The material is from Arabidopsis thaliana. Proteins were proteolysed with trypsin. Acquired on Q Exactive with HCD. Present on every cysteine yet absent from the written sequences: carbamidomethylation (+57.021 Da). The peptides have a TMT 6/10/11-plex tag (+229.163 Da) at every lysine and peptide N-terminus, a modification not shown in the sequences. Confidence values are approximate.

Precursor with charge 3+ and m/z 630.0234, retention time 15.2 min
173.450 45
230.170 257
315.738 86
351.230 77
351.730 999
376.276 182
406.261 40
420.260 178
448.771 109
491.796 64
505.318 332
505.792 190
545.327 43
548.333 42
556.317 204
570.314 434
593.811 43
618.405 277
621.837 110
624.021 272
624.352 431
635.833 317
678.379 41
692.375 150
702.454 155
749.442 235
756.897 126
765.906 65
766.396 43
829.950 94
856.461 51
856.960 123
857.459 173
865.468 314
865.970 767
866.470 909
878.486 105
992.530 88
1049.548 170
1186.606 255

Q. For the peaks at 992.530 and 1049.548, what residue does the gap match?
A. Gap: 57.018 | Match: glycine (G) | Residue mass: 57.021

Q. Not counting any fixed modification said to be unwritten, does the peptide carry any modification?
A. Negative.

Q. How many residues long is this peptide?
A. 10 amino acid residues.

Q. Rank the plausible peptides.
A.
1) KDHGNEMIEK, 99%

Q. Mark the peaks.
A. cleaved tag at 230.17; b2(2+) at 351.73; y1 at 376.28; b3(2+) at 420.26; b4(2+) at 448.77; y2 at 505.32; b5(2+) at 505.79; b6(2+) at 570.31; y8(2+) at 593.81; y3 at 618.41; parent-H2O(3+) at 624.02; parent-NH3(3+) at 624.35; b7(2+) at 635.83; b8(2+) at 692.38; b2 at 702.45; y4 at 749.44; b9(2+) at 756.90; y5 at 878.49; y6 at 992.53; y7 at 1049.55; y8 at 1186.61

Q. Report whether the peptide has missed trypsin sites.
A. After K1; 1 in total.

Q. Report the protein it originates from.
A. Peptidyl-prolyl cis-trans isomerase CYP38, chloroplastic (CYP38, Q9SSA5), residues 170 to 179 (shared; other genes: 1).

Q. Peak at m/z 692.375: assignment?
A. The peak at m/z 692.375 comes from b8(2+), that is, the first 8 residues (KDHGNEMI), charge 2+.

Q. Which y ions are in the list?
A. y1, y2, y3, y4, y5, y6, y7 and y8.